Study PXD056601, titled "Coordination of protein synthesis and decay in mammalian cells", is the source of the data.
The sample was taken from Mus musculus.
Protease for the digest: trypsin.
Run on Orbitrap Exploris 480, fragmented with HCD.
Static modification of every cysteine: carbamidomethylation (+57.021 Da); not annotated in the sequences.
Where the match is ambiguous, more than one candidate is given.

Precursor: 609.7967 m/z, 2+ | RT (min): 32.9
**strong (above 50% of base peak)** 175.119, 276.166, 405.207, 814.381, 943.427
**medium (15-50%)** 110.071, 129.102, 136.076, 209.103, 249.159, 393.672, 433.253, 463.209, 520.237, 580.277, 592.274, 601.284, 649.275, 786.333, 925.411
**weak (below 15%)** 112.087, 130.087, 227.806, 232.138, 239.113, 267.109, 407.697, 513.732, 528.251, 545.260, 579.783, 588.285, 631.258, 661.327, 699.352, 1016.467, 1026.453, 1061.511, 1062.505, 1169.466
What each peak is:
m/z 175.119: y1 +R
m/z 276.166: y2 +T
m/z 405.207: y3 +E
m/z 520.237: y4 +D
m/z 649.275: y5 +E
m/z 786.333: y6 +H
m/z 393.672: y6++
m/z 433.253: b3 +YLR
m/z 699.352: b5 +HE
m/z 814.381: b6 +D
m/z 407.697: b6++
m/z 943.427: b7 +E
m/z 631.258: y5-H2O
m/z 925.411: b7-H2O
m/z 463.209: b7-H2O++
m/z 1026.453: b8-H2O
m/z 513.732: b8-H2O++
m/z 249.159: a2
m/z 601.284: p-NH3++
m/z 239.113: int HE-CO
m/z 267.109: int HE
m/z 110.071: imm. H
m/z 112.087: imm. R-NH3
m/z 136.076: imm. Y
Call: YLRHEDETR [confident, 99%]
Modified residues: none | Elemental formula: C51H79N17O18 | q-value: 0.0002 | Organism: Mus musculus | Precursor neutral mass: 1217.579 Da | Order not shown by the fragments: Y1-R3